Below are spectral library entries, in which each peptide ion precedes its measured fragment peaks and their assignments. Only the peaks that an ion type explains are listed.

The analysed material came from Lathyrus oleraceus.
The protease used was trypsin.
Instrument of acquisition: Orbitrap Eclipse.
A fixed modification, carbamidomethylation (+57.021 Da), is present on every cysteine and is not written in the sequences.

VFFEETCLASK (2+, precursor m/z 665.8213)
120.081	82	Imm-F
129.102	10	y1-H2O
130.086	3	y1-NH3
147.113	7	y1
219.149	100	a2
234.145	10	y2
247.144	37	b2
249.124	14	int(FE-CO)
267.149	16	int(FF-CO)
277.119	14	int(FE)
295.145	6	int(FF)
305.182	13	y3
345.160	4	int(CLA)
375.170	4	int(TCL)
394.214	4	b3
406.161	5	int(FEE)
418.267	9	y4
542.754	6	y9^2+
578.297	13	y5
679.345	29	y6
790.379	7	y7-H2O
808.387	50	y7
937.428	60	y8
1066.494	5	y9-H2O
1084.497	94	y9
1231.564	9	y10
Chance of being right: 0.99

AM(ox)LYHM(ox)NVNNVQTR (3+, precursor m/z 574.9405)
110.071	8	Imm-H
155.081	10	b2-CH4SO
175.119	11	y1
219.079	21	b2
276.167	7	y2
301.130	9	int(YH)
332.163	6	b3
386.216	5	y3-H2O
387.197	8	y3-NH3
404.225	37	y3
414.212	18	int(LYH)
447.189	10	b7^2+
503.294	22	y4
553.608	6	prec-CH4SO^3+
582.798	13	y10-CH4SO^2+
600.314	6	y5-NH3
606.283	10	y10-NH3^2+
614.798	19	y10^2+
617.336	42	y5
632.288	6	b5
687.814	8	y11-NH3^2+
696.336	8	y11^2+
714.352	17	y6-NH3
720.873	12	y12-CH4SO^2+
731.380	100	y6
744.357	13	y12-NH3^2+
752.870	18	y12^2+
779.326	5	b6
794.390	5	y13-CH4SO^2+
826.386	5	y13^2+
829.368	9	b7-CH4SO
830.447	9	y7
893.366	22	b7
927.462	7	y8-NH3
928.442	7	b8-CH4SO
944.492	19	y8
992.444	10	b8
1027.527	16	y9-CH4SO
1091.528	9	y9
Chance of being right: 0.99

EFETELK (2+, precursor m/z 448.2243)
84.044	45	Imm-E-H2O
84.080	22	Imm-K-NH3
86.096	29	Imm-L/I
102.055	51	a1
120.081	100	Imm-F
129.102	34	y1-H2O
130.086	31	y1-NH3
147.113	56	y1
242.187	10	y2-H2O
249.124	43	a2
259.108	20	b2-H2O
260.197	76	y2
277.119	6	b2
342.130	18	int(ETE-H2O)
344.182	5	int(TEL)
360.143	14	int(ETE)
371.230	33	y3-H2O
374.698	3	y6-H2O^2+
383.702	2	y6^2+
388.152	7	b3-H2O
389.240	17	y3
472.277	4	y4-H2O
473.227	2	int(ETEL)
489.199	6	b4-H2O
490.288	69	y4
601.321	53	y5-H2O
619.331	61	y5
766.400	7	y6
Chance of being right: 0.99

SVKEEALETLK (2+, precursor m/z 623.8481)
129.102	71	y1-H2O
130.086	8	y1-NH3
147.113	15	y1
159.113	47	a2
187.108	7	b2
228.171	2	int(VK)
240.134	5	int(KE-H2O)
258.145	2	int(KE)
260.197	9	y2
314.172	2	int(EAL)
315.203	3	b3
330.130	2	int(EEA)
361.245	15	y3
387.188	2	int(KEE)
426.235	4	b4-H2O
443.214	3	int(EEAL)
444.246	12	b4
458.224	2	int(KEEA)
472.279	2	y4-H2O
490.287	9	y4
521.793	5	y9-H2O^2+
522.285	20	y9-NH3^2+
530.798	100	y9^2+
573.287	4	b5
580.333	6	y10^2+
603.371	8	y5
614.840	9	prec-H2O^2+
644.324	4	b6
674.408	19	y6
757.405	5	b7
785.437	4	y7-H2O
803.450	36	y7
886.455	5	b8
914.480	18	y8-H2O
932.491	79	y8
969.488	4	b9-H2O
987.495	5	b9
1042.574	2	y9-H2O
1060.585	39	y9
1100.580	2	b10
Chance of being right: 0.99

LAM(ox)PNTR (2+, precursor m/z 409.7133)
74.059	5	Imm-T
86.096	53	Imm-L/I
87.055	10	Imm-N
157.133	27	a2
175.118	28	y1
185.127	17	b2
244.135	5	y4^2+
268.164	5	b3-CH4SO
276.166	6	y2
285.652	18	y5-CH4SO^2+
317.652	6	y5^2+
332.165	5	b3
377.710	20	prec-CH4SO^2+
470.235	6	y4-NH3
487.261	100	y4
570.297	23	y5-CH4SO
634.295	16	y5
641.335	19	y6-CH4SO
705.332	12	y6
Chance of being right: 0.99